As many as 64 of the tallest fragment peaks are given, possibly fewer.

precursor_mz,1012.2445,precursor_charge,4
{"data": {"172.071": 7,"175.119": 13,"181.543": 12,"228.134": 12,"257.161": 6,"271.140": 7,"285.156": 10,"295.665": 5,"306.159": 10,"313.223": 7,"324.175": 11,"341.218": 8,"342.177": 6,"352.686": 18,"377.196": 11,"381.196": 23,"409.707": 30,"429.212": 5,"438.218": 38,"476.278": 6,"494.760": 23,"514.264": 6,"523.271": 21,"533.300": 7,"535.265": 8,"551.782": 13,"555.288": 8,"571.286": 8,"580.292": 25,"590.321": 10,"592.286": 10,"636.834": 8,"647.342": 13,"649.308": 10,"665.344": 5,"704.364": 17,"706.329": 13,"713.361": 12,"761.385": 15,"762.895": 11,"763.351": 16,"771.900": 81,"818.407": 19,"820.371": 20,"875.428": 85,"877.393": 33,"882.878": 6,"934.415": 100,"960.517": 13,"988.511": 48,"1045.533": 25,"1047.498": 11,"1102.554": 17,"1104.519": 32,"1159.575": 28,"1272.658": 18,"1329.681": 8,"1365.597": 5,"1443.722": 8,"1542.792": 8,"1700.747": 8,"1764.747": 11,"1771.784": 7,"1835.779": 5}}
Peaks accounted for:
y1	175.119
y4^2+	295.665
y5^2+	324.175
y6^2+	352.686
y7^2+	381.196
y8^2+	409.707
y4	590.321
y5	647.342
y6	704.364
y7	761.385
y8	818.407
y31^4+	875.428
Shortlist:
- (tmtpro)-GGEQAIK(tmtpro)EGGAGGGFGSPMDIFDM(ox)FFGGGGRMQR - less likely
- (tmtpro)-GGEQAIK(tmtpro)EGGAGGGFGSPM(ox)DIFDMFFGGGGRMQR - less likely

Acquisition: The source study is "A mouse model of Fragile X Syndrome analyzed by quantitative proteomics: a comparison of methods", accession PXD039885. This one is from Mus musculus. Peptides were generated by digestion with trypsin. Peptides were fragmented with HCD and the spectra were recorded on Orbitrap Eclipse.